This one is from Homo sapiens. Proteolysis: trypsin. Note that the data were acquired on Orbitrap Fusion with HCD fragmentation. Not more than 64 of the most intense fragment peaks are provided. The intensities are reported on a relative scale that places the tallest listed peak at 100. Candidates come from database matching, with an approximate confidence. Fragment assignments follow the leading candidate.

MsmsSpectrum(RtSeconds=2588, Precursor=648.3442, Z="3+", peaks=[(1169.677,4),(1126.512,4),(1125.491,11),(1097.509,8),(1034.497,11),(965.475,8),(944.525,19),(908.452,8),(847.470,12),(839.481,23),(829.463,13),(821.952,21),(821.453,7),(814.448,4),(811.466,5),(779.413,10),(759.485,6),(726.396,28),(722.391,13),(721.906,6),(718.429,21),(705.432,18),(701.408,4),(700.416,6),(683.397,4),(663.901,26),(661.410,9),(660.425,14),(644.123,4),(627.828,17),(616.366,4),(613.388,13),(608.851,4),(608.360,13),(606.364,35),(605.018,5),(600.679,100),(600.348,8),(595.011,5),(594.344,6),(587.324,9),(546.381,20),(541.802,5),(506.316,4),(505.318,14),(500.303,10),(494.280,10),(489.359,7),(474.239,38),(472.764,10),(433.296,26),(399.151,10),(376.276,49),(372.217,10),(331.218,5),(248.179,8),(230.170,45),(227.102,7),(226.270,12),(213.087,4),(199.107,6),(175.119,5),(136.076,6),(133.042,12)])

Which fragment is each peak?
133.042 = immonium C(cam); 136.076 = immonium Y; 230.170 = whole tag; 331.218 = b1; 376.276 = y1; 474.239 = internal C(+57.02)IVT; 494.280 = b2; 505.318 = y2; 606.364 = y3; 705.432 = y4; 722.391 = b4; 779.413 = b5; 908.452 = b6; 965.475 = b7

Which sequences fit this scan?
(+229.16)-TYLDGEGC(+57.02)IVTEK(+229.16) (confidence 0.99)

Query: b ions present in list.
b1, b2, b4, b5, b6 and b7.

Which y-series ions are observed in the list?
y1, y2, y3 and y4.

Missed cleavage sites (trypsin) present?
Missed sites: 0.